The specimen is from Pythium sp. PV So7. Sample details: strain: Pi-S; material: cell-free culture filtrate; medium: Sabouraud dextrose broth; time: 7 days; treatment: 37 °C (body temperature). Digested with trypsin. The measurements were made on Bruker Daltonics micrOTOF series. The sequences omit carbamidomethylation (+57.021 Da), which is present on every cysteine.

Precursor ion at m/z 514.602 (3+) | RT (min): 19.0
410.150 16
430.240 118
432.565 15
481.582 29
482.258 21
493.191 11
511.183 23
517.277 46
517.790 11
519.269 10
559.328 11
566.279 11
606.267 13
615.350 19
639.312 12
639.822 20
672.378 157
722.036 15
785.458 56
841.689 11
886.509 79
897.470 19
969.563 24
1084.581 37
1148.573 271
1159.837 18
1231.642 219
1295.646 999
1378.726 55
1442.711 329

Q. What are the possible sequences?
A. VFFDM[Oxidation]TLGGKPTGR
Estimated confidence: high, 99%

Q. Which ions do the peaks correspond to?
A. 430.24 [y4], 511.18 [int. FDM[Oxidation]T], 517.28 [y10²⁺], 566.28 [y11-NH3²⁺], 615.35 [y6], 639.31 [y12-H2O²⁺], 672.38 [y7], 785.46 [y8], 886.51 [y9], 1084.58 [y11-CH4SO], 1148.57 [y11], 1231.64 [y12-CH4SO], 1295.65 [y12], 1442.71 [y13]

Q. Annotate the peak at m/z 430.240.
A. The ion observed at m/z 430.240 is y4. It represents the last 4 residues (PTGR), charge 1+.

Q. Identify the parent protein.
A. Peptidyl-prolyl cis-trans isomerase (P43SY_004332, A0AAD5LTR3, Pythium insidiosum), residues 6 to 19.

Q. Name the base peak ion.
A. m/z 1295.646 = y12; the last 12 residues (FDMTLGGKPTGR), charge 1+.